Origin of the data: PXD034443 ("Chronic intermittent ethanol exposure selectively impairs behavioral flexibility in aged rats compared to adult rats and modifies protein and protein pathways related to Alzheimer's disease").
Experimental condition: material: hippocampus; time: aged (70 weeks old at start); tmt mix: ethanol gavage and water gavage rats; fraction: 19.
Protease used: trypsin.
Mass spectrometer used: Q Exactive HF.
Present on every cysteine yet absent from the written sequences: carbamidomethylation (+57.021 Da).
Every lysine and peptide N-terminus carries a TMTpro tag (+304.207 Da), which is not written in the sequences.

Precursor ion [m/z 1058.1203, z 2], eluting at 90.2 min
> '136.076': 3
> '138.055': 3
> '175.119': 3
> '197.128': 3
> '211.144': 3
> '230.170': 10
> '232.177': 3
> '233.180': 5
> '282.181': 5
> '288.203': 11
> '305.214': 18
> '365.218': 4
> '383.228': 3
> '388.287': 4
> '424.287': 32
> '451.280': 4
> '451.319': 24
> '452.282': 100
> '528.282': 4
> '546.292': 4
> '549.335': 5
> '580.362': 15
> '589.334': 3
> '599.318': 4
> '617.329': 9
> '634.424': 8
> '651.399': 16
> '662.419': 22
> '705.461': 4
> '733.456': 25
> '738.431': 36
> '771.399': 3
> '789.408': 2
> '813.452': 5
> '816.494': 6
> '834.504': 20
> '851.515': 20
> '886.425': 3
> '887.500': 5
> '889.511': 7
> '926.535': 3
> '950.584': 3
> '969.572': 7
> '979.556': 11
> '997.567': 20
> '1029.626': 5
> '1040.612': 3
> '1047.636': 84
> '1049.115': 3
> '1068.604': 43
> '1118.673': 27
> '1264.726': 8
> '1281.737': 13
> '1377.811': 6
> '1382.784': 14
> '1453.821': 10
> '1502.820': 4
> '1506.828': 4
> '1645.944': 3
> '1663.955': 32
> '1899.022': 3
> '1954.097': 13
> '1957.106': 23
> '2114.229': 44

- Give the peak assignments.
  452.282 (b1), 1047.636 (y7), 1068.604 (b7), 738.431 (y4), 424.287 (a1), 1663.955 (y13), 1118.673 (y8), 733.456 (b4), 451.319 (y1), 662.419 (b3), 851.515 (y5), 997.567 (b6), 834.504 (b5), 305.214 (cleaved tag), 651.399 (y3), 580.362 (y2), 1382.784 (y10), 1281.737 (y9), 979.556 (b6-H2O), 1453.821 (y11), 617.329 (internal PLATYA), 1264.726 (b9), 634.424 (a3), 969.572 (a6), 816.494 (b5-H2O), 1377.811 (b10), 282.181 (internal PLA), 549.335 (b2), 1029.626 (y7-H2O), 546.292 (internal PLATY), 705.461 (a4), 383.228 (internal PLAT), 211.144 (internal PL), 950.584 (y6), 136.076 (immonium Y), 1049.115 (parent-H2O++), 1040.612 (a7), 1645.944 (y13-H2O), 197.128 (internal PV)

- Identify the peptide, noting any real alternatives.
  FPLATYAPVISAEK, probability 99%